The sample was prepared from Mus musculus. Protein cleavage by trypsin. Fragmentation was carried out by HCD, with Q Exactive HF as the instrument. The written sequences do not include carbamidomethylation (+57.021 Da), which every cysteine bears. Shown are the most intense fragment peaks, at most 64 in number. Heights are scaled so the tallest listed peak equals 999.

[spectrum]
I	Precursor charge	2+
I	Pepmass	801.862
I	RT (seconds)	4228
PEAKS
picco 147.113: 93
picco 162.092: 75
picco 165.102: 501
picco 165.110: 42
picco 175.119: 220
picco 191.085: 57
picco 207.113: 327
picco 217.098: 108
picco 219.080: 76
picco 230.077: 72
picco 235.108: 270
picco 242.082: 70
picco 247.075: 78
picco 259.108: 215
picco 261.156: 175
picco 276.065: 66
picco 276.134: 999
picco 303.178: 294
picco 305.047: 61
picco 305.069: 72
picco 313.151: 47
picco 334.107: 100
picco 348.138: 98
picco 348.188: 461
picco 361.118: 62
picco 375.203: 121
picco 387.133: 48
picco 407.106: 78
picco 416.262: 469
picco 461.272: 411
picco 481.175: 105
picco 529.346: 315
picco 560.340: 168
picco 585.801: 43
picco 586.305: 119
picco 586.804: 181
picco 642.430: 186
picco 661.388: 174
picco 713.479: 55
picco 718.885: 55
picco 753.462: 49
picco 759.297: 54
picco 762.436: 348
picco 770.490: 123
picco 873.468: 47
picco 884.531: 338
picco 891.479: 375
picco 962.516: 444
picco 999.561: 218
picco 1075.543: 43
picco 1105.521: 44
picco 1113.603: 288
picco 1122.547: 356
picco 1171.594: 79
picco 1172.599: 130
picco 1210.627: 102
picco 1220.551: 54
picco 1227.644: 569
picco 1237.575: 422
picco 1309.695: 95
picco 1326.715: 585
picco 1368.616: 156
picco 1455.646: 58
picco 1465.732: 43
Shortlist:
1) FSMDCAETTVLSNK [0.99]
Intensity explained: 40%
Bonds covered: 13 of 13
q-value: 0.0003
Protein match: Neurexin-3 (Nrxn3, Q6P9K9)
Residues: 89-102
Taxon: Mus musculus
Order taken from the database: none
Ions assigned:
y3+: 348.188
y9+: 962.516
y11+: 1237.575
y4+: 461.272
y8+: 891.479
y10+: 1122.547
y7+: 762.436
a2+: 207.113
b2+: 235.108
y2+: 261.156
y6+: 661.388
y5+: 560.340
y12+: 1368.616
b2-H2O+: 217.098
b4+: 481.175
internal SMD: 334.107
b3-H2O+: 348.138
y1+: 147.113
internal MDC: 407.106
internal CAE: 361.118
y13+: 1455.646
y11-NH3+: 1220.551
y8-H2O+: 873.468
y10-NH3+: 1105.521
Likely also present: FQVNNDNQLLLQR (2+), giving y1+ 175.119, b2+ 276.134, y2+ 303.178, b3+ 375.203, y3+ 416.262, y4+ 529.346, y5+ 642.430, y6+ 770.490, y7+ 884.531, y8+ 999.561, y9+ 1113.603, y10+ 1227.644, y11+ 1326.715